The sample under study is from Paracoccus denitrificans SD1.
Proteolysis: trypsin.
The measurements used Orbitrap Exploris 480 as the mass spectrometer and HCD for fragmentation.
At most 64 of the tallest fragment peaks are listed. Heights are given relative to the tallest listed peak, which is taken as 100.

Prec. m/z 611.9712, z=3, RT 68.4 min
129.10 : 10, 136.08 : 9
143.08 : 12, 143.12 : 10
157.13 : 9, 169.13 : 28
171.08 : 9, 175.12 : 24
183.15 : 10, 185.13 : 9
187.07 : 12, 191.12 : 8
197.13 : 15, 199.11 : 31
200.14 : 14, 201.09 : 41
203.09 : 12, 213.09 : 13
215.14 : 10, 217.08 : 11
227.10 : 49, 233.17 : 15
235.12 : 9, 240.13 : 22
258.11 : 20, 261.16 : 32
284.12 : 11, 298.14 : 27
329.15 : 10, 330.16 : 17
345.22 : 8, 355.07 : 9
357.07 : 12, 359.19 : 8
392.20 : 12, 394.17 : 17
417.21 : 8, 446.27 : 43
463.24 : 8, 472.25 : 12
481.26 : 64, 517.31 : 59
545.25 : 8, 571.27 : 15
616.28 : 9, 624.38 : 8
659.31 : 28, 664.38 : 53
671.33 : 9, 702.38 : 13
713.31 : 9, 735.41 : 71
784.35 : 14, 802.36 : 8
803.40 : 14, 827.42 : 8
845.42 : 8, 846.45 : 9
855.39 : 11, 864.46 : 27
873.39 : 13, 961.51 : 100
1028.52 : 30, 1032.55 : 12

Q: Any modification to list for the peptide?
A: None.

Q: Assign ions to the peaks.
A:
175.12 y1 +R
345.22 y3 +VA
446.27 y4 +T
517.31 y5 +A
664.38 y6 +F
735.41 y7 +A
864.46 y8 +E
961.51 y9 +P
481.26 y9^2
1032.55 y10 +A
845.42 y17^2
359.19 b4
545.25 b6 +DA
802.36 b9 +ADA
873.39 b10 +A
846.45 y8-H2O
472.25 y9-H2O^2
240.13 b3-H2O
713.31 b8-H2O
784.35 b9-H2O
855.39 b10-H2O
143.08 int. AA
187.07 int. DA
197.13 int. LT-H2O
199.11 int. PE-CO
201.09 int. EA
215.14 int. LT
217.08 int. TD
227.10 int. PE
258.11 int. DAA
298.14 int. APE
329.15 int. AADA

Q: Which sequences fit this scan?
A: GSLTDAADAAPEAFATVAR (very strong, 99%)

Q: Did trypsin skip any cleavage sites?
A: None were missed.